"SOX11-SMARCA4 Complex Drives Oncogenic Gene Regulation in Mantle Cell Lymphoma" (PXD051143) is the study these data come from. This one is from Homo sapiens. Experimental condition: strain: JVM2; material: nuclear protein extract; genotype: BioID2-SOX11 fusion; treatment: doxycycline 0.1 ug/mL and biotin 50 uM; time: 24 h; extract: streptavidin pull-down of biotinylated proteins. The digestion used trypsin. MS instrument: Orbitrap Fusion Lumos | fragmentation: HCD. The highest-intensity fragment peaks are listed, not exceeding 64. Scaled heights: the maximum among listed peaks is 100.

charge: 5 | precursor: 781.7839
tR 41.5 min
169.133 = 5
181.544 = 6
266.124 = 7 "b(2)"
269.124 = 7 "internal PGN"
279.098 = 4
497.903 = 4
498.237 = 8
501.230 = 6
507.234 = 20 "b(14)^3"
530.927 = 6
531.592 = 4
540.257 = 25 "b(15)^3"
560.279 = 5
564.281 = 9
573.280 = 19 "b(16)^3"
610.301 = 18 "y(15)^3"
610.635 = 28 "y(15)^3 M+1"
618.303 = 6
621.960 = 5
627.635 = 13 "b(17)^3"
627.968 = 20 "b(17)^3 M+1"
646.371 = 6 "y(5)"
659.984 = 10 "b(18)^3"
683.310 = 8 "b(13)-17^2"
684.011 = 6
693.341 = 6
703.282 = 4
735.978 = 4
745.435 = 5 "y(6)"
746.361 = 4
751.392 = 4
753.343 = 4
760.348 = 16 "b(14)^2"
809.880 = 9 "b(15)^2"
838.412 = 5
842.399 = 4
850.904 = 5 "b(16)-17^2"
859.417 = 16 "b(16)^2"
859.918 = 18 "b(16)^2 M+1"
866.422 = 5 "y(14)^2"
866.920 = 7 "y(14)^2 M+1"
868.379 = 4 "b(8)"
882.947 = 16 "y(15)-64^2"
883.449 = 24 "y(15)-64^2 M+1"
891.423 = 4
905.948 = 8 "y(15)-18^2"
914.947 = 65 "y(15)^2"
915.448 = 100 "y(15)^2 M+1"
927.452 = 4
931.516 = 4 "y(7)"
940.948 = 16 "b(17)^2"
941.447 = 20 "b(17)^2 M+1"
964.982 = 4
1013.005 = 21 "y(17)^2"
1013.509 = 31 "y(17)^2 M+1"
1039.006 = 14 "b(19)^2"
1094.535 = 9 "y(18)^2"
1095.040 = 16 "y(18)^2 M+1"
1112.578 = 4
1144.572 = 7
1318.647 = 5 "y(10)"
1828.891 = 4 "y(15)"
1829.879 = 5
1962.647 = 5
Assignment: HQGTVTEDKNNASHVVYPVPGNLEEEEWVRPVM(ox)K
Confidence: 0.90
Alternative assignments: nothing close
PTMs: oxidation on M33; Elemental formula: C170H262N48O56S; Calculated monoisotopic mass: 3903.8850 Da; Precursor error: -0.5 ppm; Intensity explained: 81%; Bonds covered: 13 of 33; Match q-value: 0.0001; Neutral mass: 3903.883 Da